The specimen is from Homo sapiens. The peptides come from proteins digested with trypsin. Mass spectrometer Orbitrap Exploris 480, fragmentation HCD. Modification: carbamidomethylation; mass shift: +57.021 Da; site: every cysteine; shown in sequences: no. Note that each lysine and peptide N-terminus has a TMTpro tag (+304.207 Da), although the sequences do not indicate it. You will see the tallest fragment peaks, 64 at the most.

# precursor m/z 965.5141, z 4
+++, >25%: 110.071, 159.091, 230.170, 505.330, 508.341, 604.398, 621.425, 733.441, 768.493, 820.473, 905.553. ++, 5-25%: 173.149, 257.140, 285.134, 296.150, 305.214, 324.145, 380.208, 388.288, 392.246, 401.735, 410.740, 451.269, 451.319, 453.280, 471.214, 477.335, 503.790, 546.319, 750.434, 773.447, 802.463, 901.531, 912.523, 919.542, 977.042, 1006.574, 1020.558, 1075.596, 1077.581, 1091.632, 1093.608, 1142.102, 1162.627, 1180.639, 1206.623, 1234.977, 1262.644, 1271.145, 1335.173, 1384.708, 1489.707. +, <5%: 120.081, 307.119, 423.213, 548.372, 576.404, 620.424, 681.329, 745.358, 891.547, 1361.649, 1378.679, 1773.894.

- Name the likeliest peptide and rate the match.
    SLVESVSSSPNKESNEEEQVWHFLGK: 99%

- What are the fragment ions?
  immonium H (110.071), immonium F (120.081), immonium W (159.091), internal HF-CO (257.140), internal HF (285.134), internal WH-CO (296.150), whole tag (305.214), internal WH (324.145), b1+ (392.246), internal VWH (423.213), y1+ (451.319), y5++ (453.280), internal WHF (471.214), a2+ (477.335), b2+ (505.330), y2+ (508.341), y6++ (546.319), a3+ (576.404), b3+ (604.398), y3+ (621.425), b4+ (733.441), y4+ (768.493), internal PNKE (773.447), b5-H2O+ (802.463), b5+ (820.473), a6+ (891.547), b6-H2O+ (901.531), y5+ (905.553), b12++ (912.523), b6+ (919.542), b13++ (977.042), b7+ (1006.574), b14++ (1020.558), b8-H2O+ (1075.596), b15++ (1077.581), y6+ (1091.632), b8+ (1093.608), b16++ (1142.102), b9-H2O+ (1162.627), b9+ (1180.639), b17++ (1206.623), b18++ (1271.145), b19++ (1335.173), b20++ (1384.708)

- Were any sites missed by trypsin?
  Cleavage was missed after K12, for a total of 1.

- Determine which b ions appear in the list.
  b1, b2, b3, b4, b5, b6, b7, b8, b9, b12, b13, b14, b15, b16, b17, b18, b19 and b20.